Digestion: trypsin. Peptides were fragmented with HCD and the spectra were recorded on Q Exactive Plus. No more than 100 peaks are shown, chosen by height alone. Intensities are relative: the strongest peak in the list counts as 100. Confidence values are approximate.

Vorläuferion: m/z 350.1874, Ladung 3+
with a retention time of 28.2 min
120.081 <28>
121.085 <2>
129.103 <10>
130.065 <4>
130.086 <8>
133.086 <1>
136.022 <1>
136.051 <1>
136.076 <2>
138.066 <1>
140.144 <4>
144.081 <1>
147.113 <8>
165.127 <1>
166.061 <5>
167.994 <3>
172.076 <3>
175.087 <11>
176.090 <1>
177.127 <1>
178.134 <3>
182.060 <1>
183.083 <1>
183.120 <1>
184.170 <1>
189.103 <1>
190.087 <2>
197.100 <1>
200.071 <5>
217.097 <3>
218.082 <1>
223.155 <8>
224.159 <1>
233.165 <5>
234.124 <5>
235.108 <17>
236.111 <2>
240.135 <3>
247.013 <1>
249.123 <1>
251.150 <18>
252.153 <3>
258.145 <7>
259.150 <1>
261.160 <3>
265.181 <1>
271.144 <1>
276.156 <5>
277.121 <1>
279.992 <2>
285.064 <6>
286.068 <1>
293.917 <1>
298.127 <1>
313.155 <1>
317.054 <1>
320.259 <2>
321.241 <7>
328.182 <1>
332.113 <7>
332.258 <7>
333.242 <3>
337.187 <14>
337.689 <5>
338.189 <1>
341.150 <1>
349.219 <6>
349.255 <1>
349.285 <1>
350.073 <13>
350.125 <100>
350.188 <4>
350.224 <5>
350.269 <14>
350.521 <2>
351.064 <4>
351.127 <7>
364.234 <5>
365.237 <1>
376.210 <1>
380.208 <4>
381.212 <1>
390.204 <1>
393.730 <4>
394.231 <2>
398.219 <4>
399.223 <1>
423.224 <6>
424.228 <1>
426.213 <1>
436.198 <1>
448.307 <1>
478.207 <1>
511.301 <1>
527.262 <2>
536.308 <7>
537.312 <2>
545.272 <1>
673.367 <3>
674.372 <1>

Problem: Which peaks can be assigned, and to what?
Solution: 147.113 y1 +K; 276.156 y2 +E; 423.224 y3 +F; 536.308 y4 +L; 673.367 y5 +H; 337.187 y5(2+); 393.730 y6(2+) +L; 129.103 y1-H2O; 130.086 y1-NH3; 258.145 y2-H2O; 328.182 y5-H2O(2+); 235.108 a2; 350.188 precursor(3+); 364.234 internal LHL; 390.204 internal LFE; 398.219 internal FLH; 511.301 internal FLHL; 527.262 internal HLFE; 120.081 immonium F; 121.085 immonium F isotope; 236.111 a2 isotope; 259.150 y2-H2O isotope; 337.689 y5(2+) isotope; 338.189 y5(2+) 2nd isotope; 350.521 precursor(3+) isotope; 365.237 internal LHL isotope; 394.231 y6(2+) isotope; 399.223 internal FLH isotope; 424.228 y3 isotope; 537.312 y4 isotope; 674.372 y5 isotope

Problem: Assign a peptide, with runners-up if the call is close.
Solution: DFLHLFEK [almost certain]

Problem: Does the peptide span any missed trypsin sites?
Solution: The peptide contains none.

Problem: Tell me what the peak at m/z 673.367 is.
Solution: mz=673.367; ion=y5; description=the last 5 residues (HLFEK), charge 1+

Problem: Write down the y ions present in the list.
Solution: y1, y2, y3, y4, y5 and y6.